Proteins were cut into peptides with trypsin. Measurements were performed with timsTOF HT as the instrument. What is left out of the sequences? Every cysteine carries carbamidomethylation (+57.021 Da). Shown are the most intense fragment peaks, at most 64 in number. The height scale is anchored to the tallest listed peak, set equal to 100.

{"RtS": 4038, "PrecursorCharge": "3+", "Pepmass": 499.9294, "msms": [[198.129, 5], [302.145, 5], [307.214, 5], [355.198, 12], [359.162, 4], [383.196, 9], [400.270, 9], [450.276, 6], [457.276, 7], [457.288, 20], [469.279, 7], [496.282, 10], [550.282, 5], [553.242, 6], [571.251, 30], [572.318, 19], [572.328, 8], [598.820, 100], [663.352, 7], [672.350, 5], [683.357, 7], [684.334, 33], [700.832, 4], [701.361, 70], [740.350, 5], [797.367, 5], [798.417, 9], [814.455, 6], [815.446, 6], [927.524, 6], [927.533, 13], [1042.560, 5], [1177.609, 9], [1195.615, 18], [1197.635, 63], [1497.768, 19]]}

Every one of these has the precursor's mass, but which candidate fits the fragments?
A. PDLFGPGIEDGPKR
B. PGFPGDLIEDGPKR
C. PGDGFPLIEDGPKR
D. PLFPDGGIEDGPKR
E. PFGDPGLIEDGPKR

B, PGFPGDLIEDGPKR.

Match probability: 99%
Matched peaks:
| m/z | ion |
|---|---|
| 302.145 | b3+ |
| 400.270 | y3+ |
| 457.288 | y4+ |
| 550.282 | y10++ |
| 553.242 | b6-H2O+ |
| 571.251 | b6+ |
| 572.318 | y5+ |
| 598.820 | y11++ |
| 663.352 | y12-H2O++ |
| 672.350 | y12++ |
| 683.357 | y6-H2O+ |
| 684.334 | b7+ |
| 701.361 | y6+ |
| 814.455 | y7+ |
| 927.524 | y8+ |
| 1042.560 | y9+ |
| 1497.768 | precursor+ |